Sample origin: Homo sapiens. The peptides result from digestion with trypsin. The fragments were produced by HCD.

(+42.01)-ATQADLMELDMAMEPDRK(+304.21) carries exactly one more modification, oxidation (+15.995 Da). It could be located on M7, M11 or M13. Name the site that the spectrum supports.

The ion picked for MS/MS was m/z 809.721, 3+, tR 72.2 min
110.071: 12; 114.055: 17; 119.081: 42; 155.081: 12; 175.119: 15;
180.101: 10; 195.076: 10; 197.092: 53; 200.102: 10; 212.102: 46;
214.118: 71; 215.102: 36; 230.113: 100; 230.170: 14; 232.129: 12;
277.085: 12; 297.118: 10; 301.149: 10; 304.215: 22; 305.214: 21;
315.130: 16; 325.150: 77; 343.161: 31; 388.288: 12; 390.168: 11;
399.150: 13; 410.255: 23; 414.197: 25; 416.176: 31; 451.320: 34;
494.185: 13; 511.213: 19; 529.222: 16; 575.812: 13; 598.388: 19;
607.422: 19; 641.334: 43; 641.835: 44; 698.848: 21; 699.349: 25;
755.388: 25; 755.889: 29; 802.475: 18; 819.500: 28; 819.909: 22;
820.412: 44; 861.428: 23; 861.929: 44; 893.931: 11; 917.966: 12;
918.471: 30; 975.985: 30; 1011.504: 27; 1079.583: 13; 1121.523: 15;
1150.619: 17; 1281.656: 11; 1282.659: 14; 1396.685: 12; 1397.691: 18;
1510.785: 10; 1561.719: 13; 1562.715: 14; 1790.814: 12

y(8)++ at 641.334, y(10)++ at 755.388 and y(11)++ at 819.909 can be explained by M7 but not by M11. Evidence: y(8)++ at 641.334, y(10)++ at 755.388 and y(11)++ at 819.909. Fits M7. Does not fit M13. The position is M7, as in (+42.01)-ATQADLM(+15.99)ELDMAMEPDRK(+304.21).

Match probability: 0.99
Peak labels:
451.320: y(1)
607.422: y(2)
304.215: y(2)++
819.500: y(4)
410.255: y(4)++
1079.583: y(6)
1150.619: y(7)
575.812: y(7)++
1281.656: y(8)
641.334: y(8)++
1396.685: y(9)
698.848: y(9)++
755.388: y(10)++
819.909: y(11)++
114.055: b(1)
215.102: b(2)
343.161: b(3)
414.197: b(4)
529.222: b(5)
802.475: y(4)-NH3
197.092: b(2)-H2O
325.150: b(3)-H2O
511.213: b(5)-H2O
301.149: internal TQA
315.130: internal QAD
390.168: internal LM(+15.99)E
416.176: internal TQAD
305.214: cleaved tag
641.835: y(8)++ 13C
699.349: y(9)++ 13C
755.889: y(10)++ 13C
1282.659: y(8) 13C
1397.691: y(9) 13C